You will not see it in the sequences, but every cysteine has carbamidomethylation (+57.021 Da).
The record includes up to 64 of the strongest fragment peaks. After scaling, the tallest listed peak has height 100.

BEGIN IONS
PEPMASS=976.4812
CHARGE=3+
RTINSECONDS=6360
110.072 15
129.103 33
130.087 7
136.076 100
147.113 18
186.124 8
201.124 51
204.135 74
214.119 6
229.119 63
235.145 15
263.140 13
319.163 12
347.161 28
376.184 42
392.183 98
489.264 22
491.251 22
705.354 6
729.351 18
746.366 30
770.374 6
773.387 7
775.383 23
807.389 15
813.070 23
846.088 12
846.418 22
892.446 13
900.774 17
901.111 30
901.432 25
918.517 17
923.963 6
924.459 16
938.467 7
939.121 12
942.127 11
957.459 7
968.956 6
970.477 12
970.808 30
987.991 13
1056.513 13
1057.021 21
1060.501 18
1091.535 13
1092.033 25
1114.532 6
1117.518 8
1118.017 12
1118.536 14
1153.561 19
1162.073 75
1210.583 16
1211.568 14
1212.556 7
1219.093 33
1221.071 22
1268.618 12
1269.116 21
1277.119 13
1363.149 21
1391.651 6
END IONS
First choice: DLYVNPNHQTSLGQERLTDQEIGDGK
Reliability: 99%
Other possibilities: -
Modified residues: none
Calculated mass: 2926.4057 Da
Precursor error: +5.5 ppm
Backbone bonds with an ion: 14 of 25
Species: Homo sapiens
Residues whose order the peaks leave open: D1-L2, P6-N7, T10-L12, G13-D19, Q20-E21
Fragment ions:
| m/z | ion |
|---|---|
| 136.076 | imm Y |
| 392.183 | b3 |
| 1162.073 | y21 2+ |
| 204.135 | y2 |
| 229.119 | b2 |
| 201.124 | a2 |
| 376.184 | y4 |
| 1219.093 | y22 2+ |
| 129.103 | y1-H2O |
| 970.808 | p-NH3 3+ |
| 746.366 | y7 |
| 1092.033 | b19 2+ isotope |
| 775.383 | b14-H2O 2+ |
| 491.251 | b4 |
| 489.264 | y5 |
| 846.418 | y23 3+ isotope |
| 1269.116 | y23 2+ isotope |
| 1057.021 | y19 2+ isotope |
| 1153.561 | y21-NH3 2+ |
| 147.113 | y1 |
| 729.351 | y7-NH3 |
| 1210.583 | y22-NH3 2+ |
| 110.072 | imm H |
| 235.145 | internal YV-CO |
| 1211.568 | b21-NH3 2+ |
| 1056.513 | y19 2+ |
| 987.991 | y18 2+ |
| 263.140 | internal YV |
| 1091.535 | b19 2+ |
| 319.163 | y3 |
| 846.088 | y23 3+ |
| 1268.618 | y23 2+ |
| 970.477 | p-H2O 3+ |
| 186.124 | y2-H2O |
| 130.087 | y1-NH3 |
| 773.387 | y14 2+ |
| 923.963 | y17 2+ |
| 214.119 | internal VN |

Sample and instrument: The sample material stems from Homo sapiens. Experimental condition: method: Q Exactive, LC-MS/MS. The proteins underwent trypsin digestion. Which fragmentation method? HCD.